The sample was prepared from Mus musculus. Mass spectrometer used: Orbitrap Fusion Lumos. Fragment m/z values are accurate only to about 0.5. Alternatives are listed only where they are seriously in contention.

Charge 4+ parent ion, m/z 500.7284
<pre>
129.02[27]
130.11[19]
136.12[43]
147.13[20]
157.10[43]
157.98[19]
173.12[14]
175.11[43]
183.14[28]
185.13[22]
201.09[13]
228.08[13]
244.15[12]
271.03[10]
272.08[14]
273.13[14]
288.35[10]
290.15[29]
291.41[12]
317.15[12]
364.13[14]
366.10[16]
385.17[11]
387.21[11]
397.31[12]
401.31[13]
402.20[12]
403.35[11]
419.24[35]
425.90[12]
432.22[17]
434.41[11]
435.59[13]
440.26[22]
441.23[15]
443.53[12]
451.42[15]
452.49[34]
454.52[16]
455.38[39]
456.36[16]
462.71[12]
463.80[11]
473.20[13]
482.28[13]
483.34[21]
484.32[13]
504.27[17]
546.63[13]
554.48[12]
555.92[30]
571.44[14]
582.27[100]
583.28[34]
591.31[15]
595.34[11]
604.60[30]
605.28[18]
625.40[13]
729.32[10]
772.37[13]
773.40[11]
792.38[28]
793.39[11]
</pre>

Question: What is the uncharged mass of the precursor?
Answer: It is 1998.884 Da, since (m/z − 1.00728) × 4 gives that value.

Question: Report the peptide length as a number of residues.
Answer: A total of 16 residues.

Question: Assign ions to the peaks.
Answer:
y1+	175.11
y2+	290.15
y3+	419.24
y4+	582.27
y6+	792.38
b2+	185.13
b10-H3PO4++	555.92
a2+ or y1-H2O+	157.10
imm Y	136.12
y4+ isotope	583.28
y6+ isotope	793.39

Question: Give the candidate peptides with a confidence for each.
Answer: ALQS(+79.97)PEHHIDPIYEDR
P(correct): 0.99

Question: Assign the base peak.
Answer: Assignment for m/z 582.27: y4+, i.e. the last 4 residues (YEDR), charge 1+.

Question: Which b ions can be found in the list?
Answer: b2.

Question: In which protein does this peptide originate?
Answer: Catenin delta-2 (Ctnnd2, O35927), residues 409 to 424.

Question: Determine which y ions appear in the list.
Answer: y1, y2, y3, y4 and y6.